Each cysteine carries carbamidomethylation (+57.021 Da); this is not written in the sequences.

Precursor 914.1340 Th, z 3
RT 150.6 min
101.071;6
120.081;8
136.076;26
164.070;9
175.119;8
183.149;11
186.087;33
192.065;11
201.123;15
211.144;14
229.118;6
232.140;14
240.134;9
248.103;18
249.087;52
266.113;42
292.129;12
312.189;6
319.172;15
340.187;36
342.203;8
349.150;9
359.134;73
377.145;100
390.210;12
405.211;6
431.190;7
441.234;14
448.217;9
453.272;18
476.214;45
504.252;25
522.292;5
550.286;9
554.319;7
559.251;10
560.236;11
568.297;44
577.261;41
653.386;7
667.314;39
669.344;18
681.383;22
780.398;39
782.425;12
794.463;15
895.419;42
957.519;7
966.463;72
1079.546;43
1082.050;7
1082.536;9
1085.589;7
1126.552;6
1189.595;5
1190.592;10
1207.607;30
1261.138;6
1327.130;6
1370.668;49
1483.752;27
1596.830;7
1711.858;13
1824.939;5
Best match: [+27.9949]-YGQVTPLEIDILYQLADLYNASGR - highly likely
Mods: formylation on the N-terminus
Elemental formula: C124H190N30O40
Theoretical neutral mass: 2739.3756 Da
Matched intensity: 84%
Bond coverage: 21 of 23
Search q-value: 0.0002
From protein: Electrogenic aspartate/glutamate antiporter SLC25A12, mitochondrial (Slc25a12, Q8BH59)
Residues: 260-283
Identified fragments: 101.071 = immonium Q | 136.076 = immonium Y | 164.070 = a1 | 175.119 = y1 | 183.149 = int. PL-28 | 186.087 = int. GQ | 192.065 = b1 | 201.123 = int. VT | 211.144 = int. PL | 229.118 = int. ID | 232.140 = y2 | 249.087 = b2 | 292.129 = int. YQ | 312.189 = int. TPL | 319.172 = y3 | 340.187 = int. PLE | 342.203 = int. IDI | 349.150 = a3 | 359.134 = b3-18 | 377.145 = b3 | 390.210 = y4 | 405.211 = int. LYQ | 441.234 = int. TPLE | 448.217 = y8(2+) | 453.272 = int. PLEI | 476.214 = b4 | 504.252 = y5 | 559.251 = b5-18 | 560.236 = b5-17 | 568.297 = int. PLEID | 577.261 = b5 | 667.314 = y6 | 681.383 = int. PLEIDI | 780.398 = y7 | 895.419 = y8 | 966.463 = y9 | 1079.546 = y10 | 1189.595 = y11-18 | 1207.607 = y11 | 1370.668 = y12 | 1483.752 = y13 | 1596.830 = y14 | 1711.858 = y15 | 1824.939 = y16

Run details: This sample is of Mus musculus origin. Sample conditions: genotype: wild type; material: skeletal muscle; extract: integral membrane fraction (carbonate-extracted); time: adult. Peptides were produced with trypsin as the protease.